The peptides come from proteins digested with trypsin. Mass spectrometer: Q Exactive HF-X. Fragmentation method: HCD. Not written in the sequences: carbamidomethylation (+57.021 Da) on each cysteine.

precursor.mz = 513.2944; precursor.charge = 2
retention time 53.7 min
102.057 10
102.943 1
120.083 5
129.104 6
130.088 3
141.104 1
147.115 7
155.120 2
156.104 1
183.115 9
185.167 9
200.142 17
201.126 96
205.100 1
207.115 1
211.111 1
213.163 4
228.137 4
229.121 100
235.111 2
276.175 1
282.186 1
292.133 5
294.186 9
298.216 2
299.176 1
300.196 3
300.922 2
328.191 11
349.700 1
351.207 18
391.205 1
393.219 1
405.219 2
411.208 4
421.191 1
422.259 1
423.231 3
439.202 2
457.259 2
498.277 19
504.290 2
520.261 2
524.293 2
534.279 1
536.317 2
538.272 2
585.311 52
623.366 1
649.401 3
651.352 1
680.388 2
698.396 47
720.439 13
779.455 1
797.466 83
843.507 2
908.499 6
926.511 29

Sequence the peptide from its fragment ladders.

The precursor, m/z 513.2944 with charge state 2+, has neutral mass 1024.574 Da.

With water plus a proton (19.018) as the starting point, the y ladder from the C-terminus reads:
y1 147.115: +128.097 = K
y2 294.186: +147.071 = F
y3 351.207: +57.021 = G
y4 498.277: +147.070 = F
y5 585.311: +87.034 = S
y6 698.396: +113.085 = L/I
y7 797.466: +99.070 = V
y8 926.511: +129.045 = E
From the final y ion to the full peptide (MH+): 99.07 = V

b series from the N-terminal end, starting value H+ (1.007):
b2 229.121: +228.114 = perhaps D + L/I, or E + V (order unknown)
b3 328.191: +99.070 = V

matched_peptide = VEVISFGFK; calculated_mass = 1024.559 Da. The mass differences alone cannot distinguish L from I.

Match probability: 0.99
Fragment annotation: 229.12: b2, 201.13: a2, 797.47: y7, 585.31: y5, 698.40: y6, 926.51: y8, 498.28: y4, 351.21: y3, 328.19: b3, 102.06: immonium E, 185.17: VI-CO internal, 294.19: y2, 147.12: y1, 129.10: y1-H2O, 908.50: y8-H2O, 292.13: SFG internal, 120.08: immonium F, 213.16: VI internal, 300.20: a3, 130.09: y1-NH3, 439.20: SFGF internal, 504.29: parent-H2O++, 235.11: SF internal, 680.39: y6-H2O, 405.22: ISFG internal, 205.10: FG internal, 349.70: y6++, 779.46: y7-H2O, 211.11: b2-H2O, 207.12: SF-CO internal, 276.18: y2-H2O